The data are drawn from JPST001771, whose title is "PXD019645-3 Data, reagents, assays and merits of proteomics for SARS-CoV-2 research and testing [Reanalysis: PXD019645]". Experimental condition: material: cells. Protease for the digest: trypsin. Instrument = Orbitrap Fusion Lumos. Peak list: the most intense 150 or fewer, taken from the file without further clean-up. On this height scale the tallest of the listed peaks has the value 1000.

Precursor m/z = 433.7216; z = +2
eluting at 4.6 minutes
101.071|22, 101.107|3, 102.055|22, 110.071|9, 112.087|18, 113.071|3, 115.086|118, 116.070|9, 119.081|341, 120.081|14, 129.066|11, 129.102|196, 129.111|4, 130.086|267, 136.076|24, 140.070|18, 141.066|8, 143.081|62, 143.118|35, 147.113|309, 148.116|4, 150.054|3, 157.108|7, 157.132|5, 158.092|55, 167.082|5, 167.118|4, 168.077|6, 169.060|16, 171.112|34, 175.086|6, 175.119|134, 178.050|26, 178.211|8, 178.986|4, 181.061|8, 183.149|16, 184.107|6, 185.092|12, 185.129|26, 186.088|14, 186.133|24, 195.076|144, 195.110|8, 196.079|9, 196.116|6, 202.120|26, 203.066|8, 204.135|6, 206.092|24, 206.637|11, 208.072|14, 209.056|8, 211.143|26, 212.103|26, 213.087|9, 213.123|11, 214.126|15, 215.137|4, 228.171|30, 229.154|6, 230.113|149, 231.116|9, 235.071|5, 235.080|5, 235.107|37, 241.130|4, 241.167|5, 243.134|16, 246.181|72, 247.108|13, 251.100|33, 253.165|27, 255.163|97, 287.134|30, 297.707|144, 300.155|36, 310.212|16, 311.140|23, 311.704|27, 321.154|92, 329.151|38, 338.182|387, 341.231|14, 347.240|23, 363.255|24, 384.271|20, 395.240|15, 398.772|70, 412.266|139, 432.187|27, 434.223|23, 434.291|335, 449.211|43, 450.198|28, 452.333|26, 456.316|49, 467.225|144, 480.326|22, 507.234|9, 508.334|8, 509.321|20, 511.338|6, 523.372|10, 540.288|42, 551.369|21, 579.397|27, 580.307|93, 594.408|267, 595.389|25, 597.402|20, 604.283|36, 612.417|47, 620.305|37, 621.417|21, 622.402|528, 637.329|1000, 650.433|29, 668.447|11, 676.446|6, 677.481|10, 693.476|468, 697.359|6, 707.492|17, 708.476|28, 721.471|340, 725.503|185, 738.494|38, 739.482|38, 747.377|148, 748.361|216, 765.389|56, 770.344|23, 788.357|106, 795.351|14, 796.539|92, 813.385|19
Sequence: TQGLEYR, probability 99%
Modifications: none | Precursor mass error: -0.8 ppm | Intensity explained: 33%
Annotation:
- Q immonium, 101.071
- E immonium, 102.055
- R-NH3 immonium, 112.087
- Y immonium, 136.076
- y1-H2O, 157.108
- y1-NH3, 158.092
- y1, 175.119
- a2, 202.120
- b2-H2O, 212.103
- b2-NH3, 213.087
- b2, 230.113
- b2 iso1, 231.116
- b3, 287.134
- int(GLE), 300.155
- y2-NH3, 321.154
- y2, 338.182
- y3-H2O, 449.211
- y3-NH3, 450.198
- y3, 467.225
- y4, 580.307
- y5-NH3, 620.305
- y5, 637.329
- y6-H2O, 747.377
- y6-NH3, 748.361
- y6, 765.389